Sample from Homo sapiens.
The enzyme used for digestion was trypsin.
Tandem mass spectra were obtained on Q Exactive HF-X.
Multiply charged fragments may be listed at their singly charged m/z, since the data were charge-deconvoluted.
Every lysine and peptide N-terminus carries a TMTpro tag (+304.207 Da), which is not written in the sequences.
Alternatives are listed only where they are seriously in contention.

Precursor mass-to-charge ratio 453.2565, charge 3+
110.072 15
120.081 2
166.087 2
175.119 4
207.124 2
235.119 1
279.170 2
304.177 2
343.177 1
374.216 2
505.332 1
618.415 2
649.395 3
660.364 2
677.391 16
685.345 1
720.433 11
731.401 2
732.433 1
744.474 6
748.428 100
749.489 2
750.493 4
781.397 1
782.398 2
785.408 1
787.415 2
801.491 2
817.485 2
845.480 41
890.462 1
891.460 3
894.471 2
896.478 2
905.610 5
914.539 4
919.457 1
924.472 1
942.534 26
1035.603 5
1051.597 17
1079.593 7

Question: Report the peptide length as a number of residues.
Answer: It contains 9 residues.

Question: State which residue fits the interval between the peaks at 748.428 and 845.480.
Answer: Taking the difference yields 97.052, in agreement with proline (P), residue mass 97.053.

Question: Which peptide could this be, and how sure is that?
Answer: RSEAPPHIF, 0.99

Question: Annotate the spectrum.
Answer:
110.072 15 imm(H)
120.081 2 imm(F)
166.087 2 y1
175.119 4 ?
207.124 2 internal-PH-28
235.119 1 internal-PH
279.170 2 y2
304.177 2 ?
343.177 1 ?
374.216 2 ?
505.332 1 ?
618.415 2 ?
649.395 3 a3
660.364 2 b3-17
677.391 16 b3
685.345 1 ?
720.433 11 a4
731.401 2 b4-17
732.433 1 ?
744.474 6 ?
748.428 100 b4
749.489 2 ?
750.493 4 ?
781.397 1 ?
782.398 2 ?
785.408 1 ?
787.415 2 ?
801.491 2 ?
817.485 2 a5
845.480 41 b5
890.462 1 ?
891.460 3 ?
894.471 2 ?
896.478 2 ?
905.610 5 ?
914.539 4 a6
919.457 1 ?
924.472 1 ?
942.534 26 b6
1035.603 5 ?
1051.597 17 a7
1079.593 7 b7

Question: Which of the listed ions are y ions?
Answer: y1 and y2.

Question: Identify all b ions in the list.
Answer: b3, b4, b5, b6 and b7.

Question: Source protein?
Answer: Myosin-6 (MYH6, P13533), residues 147 to 155; number of other genes with the same peptide: 2.

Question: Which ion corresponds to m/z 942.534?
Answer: Peak m/z 942.534 -> b6: the first 6 residues (RSEAPP), charge 1+.